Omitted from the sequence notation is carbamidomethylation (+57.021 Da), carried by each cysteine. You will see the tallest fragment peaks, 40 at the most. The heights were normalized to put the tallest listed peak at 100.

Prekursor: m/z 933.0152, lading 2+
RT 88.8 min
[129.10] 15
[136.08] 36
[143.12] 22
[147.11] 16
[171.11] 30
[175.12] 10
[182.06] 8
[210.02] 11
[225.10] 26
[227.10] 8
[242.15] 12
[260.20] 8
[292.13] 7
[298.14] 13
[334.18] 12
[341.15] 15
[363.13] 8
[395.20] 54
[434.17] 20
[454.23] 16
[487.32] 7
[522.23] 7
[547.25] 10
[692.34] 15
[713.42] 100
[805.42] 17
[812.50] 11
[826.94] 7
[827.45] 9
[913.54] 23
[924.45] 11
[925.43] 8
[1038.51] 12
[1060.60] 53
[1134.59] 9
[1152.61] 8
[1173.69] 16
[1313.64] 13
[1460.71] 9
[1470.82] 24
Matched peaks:
m/z 129.10: y1-H2O
m/z 143.12: a2
m/z 147.11: y1
m/z 171.11: b2
m/z 225.10: int AH[Oxidation]
m/z 227.10: int PE
m/z 242.15: b3
m/z 260.20: y2
m/z 298.14: int PEA
m/z 341.15: int PEN
m/z 395.20: b4
m/z 454.23: int PENI
m/z 487.32: y4
m/z 692.34: b7
m/z 713.42: y6
m/z 805.42: b8
m/z 812.50: y7
m/z 913.54: y8
m/z 1060.60: y9
m/z 1134.59: b11-H2O
m/z 1152.61: b11
m/z 1173.69: y10
m/z 1470.82: y13
First choice: GIAH[Oxidation]PEAIFTVPENILK
Posterior probability: 0.90
Mods: oxidation on H4; Formula: C86H137N21O25; Calculated mass: 1864.0094 Da; Precursor mass error: +3.4 ppm; Backbone bonds with an ion: 11 of 16; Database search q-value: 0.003; Protein: Beta-hydroxyacyl-ACP dehydratase (Esi_0309_0028, D7FWP0); Location: 78-94; Species: Ectocarpus siliculosus

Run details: The sample is from Ectocarpus siliculosus. Sample details: strain: Ec32; material: histones from isolated nuclei; extract: acid-extracted histones, SDS-PAGE gel band, protease digest. Digestion enzyme: trypsin. The measurements used Q Exactive HF-X as the mass spectrometer and HCD for fragmentation.